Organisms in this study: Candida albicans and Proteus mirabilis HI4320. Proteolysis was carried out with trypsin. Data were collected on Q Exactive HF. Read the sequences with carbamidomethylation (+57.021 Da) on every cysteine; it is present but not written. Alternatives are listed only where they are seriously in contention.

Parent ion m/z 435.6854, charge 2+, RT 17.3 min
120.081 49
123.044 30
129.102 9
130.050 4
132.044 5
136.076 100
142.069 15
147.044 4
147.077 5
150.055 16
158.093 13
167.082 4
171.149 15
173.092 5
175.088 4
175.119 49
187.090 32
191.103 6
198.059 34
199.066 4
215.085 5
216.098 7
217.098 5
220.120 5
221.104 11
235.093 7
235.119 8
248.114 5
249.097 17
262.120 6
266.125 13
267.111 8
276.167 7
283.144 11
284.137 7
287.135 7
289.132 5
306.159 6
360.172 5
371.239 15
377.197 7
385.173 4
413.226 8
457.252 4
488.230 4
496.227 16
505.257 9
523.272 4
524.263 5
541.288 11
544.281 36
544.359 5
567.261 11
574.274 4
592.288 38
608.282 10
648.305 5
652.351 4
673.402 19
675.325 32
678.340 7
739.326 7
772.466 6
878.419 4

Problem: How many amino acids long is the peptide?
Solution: Residues: 7.

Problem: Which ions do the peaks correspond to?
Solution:
* 175.119 = y1
* 592.288 = y5
* 675.325 = y6-64
* 158.093 = y1-17
* 505.257 = y4
* 377.197 = y3
* 739.326 = y6
* 306.159 = y2
* 360.172 = y3-17
* 215.085 = b2-64
* 289.132 = y2-17
* 488.230 = y4-17
* 574.274 = y5-18

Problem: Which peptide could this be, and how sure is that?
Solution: MM(ox)SQAMR
Confidence: 90%
Alternative assignments: M(ox)MSQAMR - 10%
These differ only in where the modification sits.

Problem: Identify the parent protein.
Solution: Protein RecA (recA, B4EUV6, Proteus mirabilis), residues 171 to 177.

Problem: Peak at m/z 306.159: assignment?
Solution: The annotation at m/z 306.159 is y2, which stands for the last 2 residues (MR), charge 1+.